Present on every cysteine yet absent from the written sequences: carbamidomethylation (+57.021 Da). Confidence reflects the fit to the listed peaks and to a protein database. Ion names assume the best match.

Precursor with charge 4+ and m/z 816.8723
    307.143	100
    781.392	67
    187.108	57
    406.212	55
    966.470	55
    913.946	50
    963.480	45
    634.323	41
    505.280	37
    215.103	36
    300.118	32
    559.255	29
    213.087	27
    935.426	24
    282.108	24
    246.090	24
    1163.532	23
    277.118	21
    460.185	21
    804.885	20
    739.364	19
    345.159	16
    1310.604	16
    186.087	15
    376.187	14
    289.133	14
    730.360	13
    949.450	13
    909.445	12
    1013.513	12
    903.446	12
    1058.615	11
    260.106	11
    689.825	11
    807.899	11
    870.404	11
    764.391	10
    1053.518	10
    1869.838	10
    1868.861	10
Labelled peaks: 186.09 = GQ internal | 187.11 = a2 | 213.09 = PD internal | 215.10 = b2 | 246.09 = MN internal | 260.11 = VC internal | 277.12 = FE internal | 282.11 = PDS-H2O internal | 289.13 = y2-H2O | 300.12 = PDS internal | 307.14 = y2 | 345.16 = VMN internal | 376.19 = FEV internal | 406.21 = y3 | 460.19 = b4 | 505.28 = y4 | 559.26 = b5 | 634.32 = y5 | 689.83 = b12^2+ | 730.36 = b13-H2O^2+ | 739.36 = b13^2+ | 781.39 = y6 | 804.89 = b14^2+ | 870.40 = b15^2+ | 909.45 = y7 | 949.45 = y8-NH3 | 966.47 = y8 | 1053.52 = b9 | 1868.86 = b16
Ranking:
1. DVMNVFPHISHTVMMEPDSMGQFEVVCK 99%
Elemental formula: C141H218N36O43S5; Theoretical neutral mass: 3263.4582 Da; Mass error: +0.6 ppm; Matched intensity: 79%; Backbone bonds with an ion: 16 of 27; From protein: ferroxidase (cp, A0A1S3KL83); Position in protein: 727-754; Protein's organism: Salmo salar; Neutral mass: 3263.460 Da

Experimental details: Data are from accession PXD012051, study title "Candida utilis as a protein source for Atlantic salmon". The sample was sourced from Salmo salar. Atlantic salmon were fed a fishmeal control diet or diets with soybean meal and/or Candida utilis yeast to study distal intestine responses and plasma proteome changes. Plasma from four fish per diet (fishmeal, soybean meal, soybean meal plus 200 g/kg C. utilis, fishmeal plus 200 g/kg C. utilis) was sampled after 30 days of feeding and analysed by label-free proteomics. Sample details: material: blood plasma. For digestion, trypsin was used. These spectra were measured on Q Exactive.